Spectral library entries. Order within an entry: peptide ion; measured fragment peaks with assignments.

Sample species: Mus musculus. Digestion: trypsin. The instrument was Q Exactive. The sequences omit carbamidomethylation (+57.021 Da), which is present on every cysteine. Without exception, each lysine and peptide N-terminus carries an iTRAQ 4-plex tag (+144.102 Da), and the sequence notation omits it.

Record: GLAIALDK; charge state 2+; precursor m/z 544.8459
110.071,10 / 120.081,4 / 136.076,4 / 145.108,24 <whole tag> / 157.134,3 <internal LA-CO> /
163.119,5 / 174.135,8 <a1> / 175.119,8 / 185.129,3 <internal LA> / 202.130,23 <b1> /
228.183,7 / 230.198,3 / 242.150,4 / 246.193,3 / 256.166,2 <internal AIA> /
258.194,5 / 287.220,18 <a2> / 290.213,2 / 291.215,100 <y1> / 301.199,3 /
308.173,3 / 313.187,2 / 314.231,2 / 315.215,32 <b2> / 341.231,2 /
348.237,3 / 358.257,12 <a3> / 359.240,4 / 385.251,4 / 386.252,83 <b3> /
388.232,3 <y2-H2O> / 405.260,3 / 406.241,24 <y2> / 414.284,2 / 423.200,11 /
438.284,32 / 471.342,10 <a4> / 483.341,2 / 499.337,28 <b4> / 519.326,23 <y3> /
535.848,5 <precursor-H2O^2> / 536.285,3 / 538.227,3 / 551.368,2 / 553.311,5 /
570.374,21 <b5> / 587.335,4 / 590.364,52 <y4> / 598.369,4 / 599.372,5 /
615.396,8 / 616.399,11 / 651.312,11 / 666.396,8 / 683.458,3 <b6> /
684.405,8 / 703.448,23 <y5> / 774.485,18 <y6> / 781.422,9 / 798.485,9 <b7> /
887.569,7 <y7> / 926.585,3 / 944.487,16 / 944.592,25
Est. probability: 90%